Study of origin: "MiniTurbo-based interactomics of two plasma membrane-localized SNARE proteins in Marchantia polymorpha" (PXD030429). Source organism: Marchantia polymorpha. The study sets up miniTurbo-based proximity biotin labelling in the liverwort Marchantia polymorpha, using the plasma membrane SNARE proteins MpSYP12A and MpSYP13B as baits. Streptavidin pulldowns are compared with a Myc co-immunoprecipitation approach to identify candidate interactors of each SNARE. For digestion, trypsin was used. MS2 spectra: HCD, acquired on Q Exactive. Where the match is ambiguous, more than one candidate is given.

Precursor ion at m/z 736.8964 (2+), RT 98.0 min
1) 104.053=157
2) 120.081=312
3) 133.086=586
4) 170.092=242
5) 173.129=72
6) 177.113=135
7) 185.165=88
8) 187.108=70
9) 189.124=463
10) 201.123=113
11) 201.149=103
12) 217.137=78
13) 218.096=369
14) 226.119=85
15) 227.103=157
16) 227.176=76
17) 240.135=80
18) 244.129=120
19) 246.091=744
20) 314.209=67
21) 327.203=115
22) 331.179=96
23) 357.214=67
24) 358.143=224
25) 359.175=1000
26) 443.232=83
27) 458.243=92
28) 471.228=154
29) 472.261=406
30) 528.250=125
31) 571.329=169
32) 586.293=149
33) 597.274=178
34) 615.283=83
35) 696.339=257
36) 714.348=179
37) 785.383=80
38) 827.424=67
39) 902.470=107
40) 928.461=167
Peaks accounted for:
189.12 → y2 +IG
902.47 → y9
246.09 → b2 +NM
359.18 → b3 +I
472.26 → b4 +I
571.33 → b5 +V
928.46 → b8 +PEM
357.21 → y4-18
218.10 → a2
331.18 → a3
187.11 → internal SV
226.12 → internal GSV-18
227.10 → internal PE
227.18 → internal II
244.13 → internal GSV
358.14 → internal PEM
471.23 → internal PEMI
528.25 → internal PEMIG
615.28 → internal PEMIGS
104.05 → M immonium
Peptide call: NMIIVPEMIGSVIG (0.90)
Modified residues: none; Elemental formula: C65H113N15O19S2; Calculated monoisotopic mass: 1471.7779 Da; Mass error: +0.3 ppm; Share of listed intensity explained: 61%; Bond coverage: 6 of 13; Residues whose order the peaks leave open: N1-M2, P6-M8, I9-V12, I13-G14